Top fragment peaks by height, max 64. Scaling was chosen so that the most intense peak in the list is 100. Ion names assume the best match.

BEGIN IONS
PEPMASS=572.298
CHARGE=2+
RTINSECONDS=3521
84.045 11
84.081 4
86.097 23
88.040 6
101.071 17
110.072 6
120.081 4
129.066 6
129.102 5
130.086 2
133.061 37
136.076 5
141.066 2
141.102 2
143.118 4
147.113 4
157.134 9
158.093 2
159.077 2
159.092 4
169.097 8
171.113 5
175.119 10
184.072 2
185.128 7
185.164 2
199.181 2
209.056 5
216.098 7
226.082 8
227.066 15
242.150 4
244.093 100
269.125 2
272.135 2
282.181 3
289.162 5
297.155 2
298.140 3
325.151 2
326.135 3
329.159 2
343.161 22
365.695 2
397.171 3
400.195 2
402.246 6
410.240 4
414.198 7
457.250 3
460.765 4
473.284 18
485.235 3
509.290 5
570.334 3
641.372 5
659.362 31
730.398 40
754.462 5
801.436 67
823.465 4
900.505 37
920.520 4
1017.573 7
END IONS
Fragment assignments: 84.045 imm. Q-NH3 | 86.097 imm. L/I | 88.040 a1 | 101.071 imm. Q | 143.118 int VA-CO | 157.134 int AL-CO | 158.093 y1-NH3 | 159.092 imm. W | 171.113 int VA | 175.119 y1 | 185.128 int AL | 216.098 a2 | 226.082 b2-H2O | 227.066 b2-NH3 | 242.150 int VAA | 244.093 b2 | 272.135 y2-NH3 | 289.162 y2 | 325.151 b3-H2O | 326.135 b3-NH3 | 329.159 int AAW | 343.161 b3 | 397.171 b4-NH3 | 400.195 int AAWA | 402.246 y3 | 414.198 b4 | 473.284 y4 | 485.235 b5 | 659.362 y5 | 730.398 y6 | 801.436 y7 | 900.505 y8
Top hit: DQVAAWALNR (confident)
Chemical formula: C50H78N16O15
Monoisotopic mass: 1142.5833 Da
Backbone bonds with an ion: 8 of 9
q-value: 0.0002
Order taken from the database: D1-Q2

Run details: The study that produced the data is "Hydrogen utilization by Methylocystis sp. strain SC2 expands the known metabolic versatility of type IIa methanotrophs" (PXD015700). The sample material stems from Methylocystis hydrogenophila. The sample: strain: SC2; material: cells. Proteolytic enzyme: trypsin. The instrument used was Q Exactive.